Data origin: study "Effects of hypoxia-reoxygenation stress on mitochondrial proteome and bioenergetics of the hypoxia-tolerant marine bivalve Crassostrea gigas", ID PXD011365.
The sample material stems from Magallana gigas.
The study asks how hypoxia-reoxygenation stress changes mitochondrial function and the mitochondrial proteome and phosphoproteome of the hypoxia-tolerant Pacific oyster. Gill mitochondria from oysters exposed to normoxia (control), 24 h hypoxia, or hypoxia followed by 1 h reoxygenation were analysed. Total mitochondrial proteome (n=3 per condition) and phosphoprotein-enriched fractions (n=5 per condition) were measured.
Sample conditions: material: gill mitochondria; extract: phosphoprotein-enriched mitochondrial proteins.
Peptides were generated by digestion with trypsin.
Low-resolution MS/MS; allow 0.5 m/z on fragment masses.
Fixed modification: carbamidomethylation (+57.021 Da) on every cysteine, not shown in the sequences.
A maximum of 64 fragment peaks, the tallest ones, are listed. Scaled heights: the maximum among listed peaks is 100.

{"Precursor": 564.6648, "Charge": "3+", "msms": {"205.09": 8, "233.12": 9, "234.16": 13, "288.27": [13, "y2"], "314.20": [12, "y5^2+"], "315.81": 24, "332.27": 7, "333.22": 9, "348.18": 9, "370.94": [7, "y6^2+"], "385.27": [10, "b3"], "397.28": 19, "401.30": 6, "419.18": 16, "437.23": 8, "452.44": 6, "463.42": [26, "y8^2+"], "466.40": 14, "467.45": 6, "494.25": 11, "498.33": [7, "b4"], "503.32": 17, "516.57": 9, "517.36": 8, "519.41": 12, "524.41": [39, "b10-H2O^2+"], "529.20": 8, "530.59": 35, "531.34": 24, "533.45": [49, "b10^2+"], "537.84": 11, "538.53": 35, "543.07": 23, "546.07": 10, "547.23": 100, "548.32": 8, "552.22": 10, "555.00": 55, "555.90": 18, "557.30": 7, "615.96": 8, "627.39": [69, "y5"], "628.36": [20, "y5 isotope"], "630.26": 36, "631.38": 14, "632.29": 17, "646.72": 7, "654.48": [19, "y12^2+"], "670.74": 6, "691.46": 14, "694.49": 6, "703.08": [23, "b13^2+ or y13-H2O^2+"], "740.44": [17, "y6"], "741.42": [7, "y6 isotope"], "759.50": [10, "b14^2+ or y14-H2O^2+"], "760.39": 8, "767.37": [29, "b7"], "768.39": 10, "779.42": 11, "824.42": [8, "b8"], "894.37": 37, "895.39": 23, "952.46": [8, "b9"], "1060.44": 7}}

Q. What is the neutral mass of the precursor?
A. The m/z less the proton mass (1.00728), all multiplied by 3, is 1690.973 Da.

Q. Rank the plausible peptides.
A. RIDLGPDGKLPLEIR
Conf.: very strong, 99%